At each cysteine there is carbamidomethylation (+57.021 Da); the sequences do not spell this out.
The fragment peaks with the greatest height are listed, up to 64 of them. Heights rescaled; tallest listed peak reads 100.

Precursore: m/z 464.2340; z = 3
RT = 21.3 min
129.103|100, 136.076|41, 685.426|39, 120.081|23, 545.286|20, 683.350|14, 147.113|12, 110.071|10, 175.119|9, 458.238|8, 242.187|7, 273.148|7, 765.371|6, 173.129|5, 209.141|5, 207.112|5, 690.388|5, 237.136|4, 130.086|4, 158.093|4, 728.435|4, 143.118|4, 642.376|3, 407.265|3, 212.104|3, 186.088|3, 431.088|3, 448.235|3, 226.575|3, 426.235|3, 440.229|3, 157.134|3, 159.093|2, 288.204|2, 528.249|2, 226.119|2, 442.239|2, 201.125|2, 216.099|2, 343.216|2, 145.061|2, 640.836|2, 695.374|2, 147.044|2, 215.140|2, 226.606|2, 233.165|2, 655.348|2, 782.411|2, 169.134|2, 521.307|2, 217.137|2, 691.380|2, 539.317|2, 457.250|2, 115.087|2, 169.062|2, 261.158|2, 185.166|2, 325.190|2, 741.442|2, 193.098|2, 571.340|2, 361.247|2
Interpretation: RAETPAGYPCIR (almost certain, 99%)
Modified residues: only the fixed ones; Theoretical neutral mass: 1389.6823 Da; Bonds covered: 7 of 11; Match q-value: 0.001; Measured neutral mass: 1389.680 Da; Order taken from the database: R1-T4, P5-A6
Peak labels: 136.076: immonium Y | 158.093: y1-NH3 | 175.119: y1 | 226.119: int PAG | 273.148: y4^2 | 288.204: y2 | 440.229: b4-H2O | 448.235: y3 | 458.238: b4 | 545.286: y4 | 683.350: b7 | 765.371: y6

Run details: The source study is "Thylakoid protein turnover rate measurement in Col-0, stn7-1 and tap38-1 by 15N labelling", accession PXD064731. Origin (species): Arabidopsis thaliana. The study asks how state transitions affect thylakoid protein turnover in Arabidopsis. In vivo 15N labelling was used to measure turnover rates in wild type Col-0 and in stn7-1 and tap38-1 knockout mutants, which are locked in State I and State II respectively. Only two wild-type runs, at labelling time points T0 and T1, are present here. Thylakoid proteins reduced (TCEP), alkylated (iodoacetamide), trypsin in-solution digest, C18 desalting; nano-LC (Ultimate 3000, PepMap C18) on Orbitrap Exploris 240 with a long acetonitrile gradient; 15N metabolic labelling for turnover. Sample conditions: strain: Col-0; genotype: wild type; treatment: 15N metabolic labelling. Protein cleavage by trypsin. Instrument: Orbitrap Exploris 240; fragmentation: HCD.